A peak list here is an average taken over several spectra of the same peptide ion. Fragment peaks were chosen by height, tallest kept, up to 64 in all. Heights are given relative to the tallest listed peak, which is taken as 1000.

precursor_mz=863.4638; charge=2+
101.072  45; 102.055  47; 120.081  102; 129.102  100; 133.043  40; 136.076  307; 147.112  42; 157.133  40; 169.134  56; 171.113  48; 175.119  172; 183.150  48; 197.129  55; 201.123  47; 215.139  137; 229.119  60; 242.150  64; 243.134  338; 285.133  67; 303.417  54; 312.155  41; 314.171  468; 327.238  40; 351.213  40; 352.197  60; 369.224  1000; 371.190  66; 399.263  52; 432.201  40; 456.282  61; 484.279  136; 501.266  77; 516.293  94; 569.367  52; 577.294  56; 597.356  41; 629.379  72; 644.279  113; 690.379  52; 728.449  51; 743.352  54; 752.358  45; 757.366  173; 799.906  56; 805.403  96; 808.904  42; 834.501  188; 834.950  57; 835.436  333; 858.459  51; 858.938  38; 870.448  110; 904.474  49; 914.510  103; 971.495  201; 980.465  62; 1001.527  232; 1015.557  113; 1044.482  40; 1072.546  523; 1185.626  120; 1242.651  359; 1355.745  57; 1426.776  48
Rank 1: [Carbamidomethyl]-LEALGITTLLC[Carbamidomethyl]DPPR
Match probability: 0.65
Lower-ranked matches: LE[Carbamidomethyl]ALGITTLLC[Carbamidomethyl]DPPR 0.30
Fragment matches under the best match:
* 102.055 = Imm-E
* 133.043 = Imm-C(cam)
* 171.113 = b1+
* 175.119 = y1+
* 197.129 = int. IT-H2O
* 215.139 = int. IT
* 242.150 = int. ALG
* 314.171 = int. EAL
* 351.213 = y3-H2O+
* 352.197 = y3-NH3+
* 369.224 = y3+
* 371.190 = b3+
* 456.282 = a4+
* 484.279 = b4+
* 644.279 = y5+
* 757.366 = y6+
* 870.448 = y7+
* 971.495 = y8+
* 1072.546 = y9+
* 1185.626 = y10+
* 1355.745 = y12+
* 1426.776 = y13+

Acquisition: The sample originates from Escherichia coli. Fragmentation method: HCD.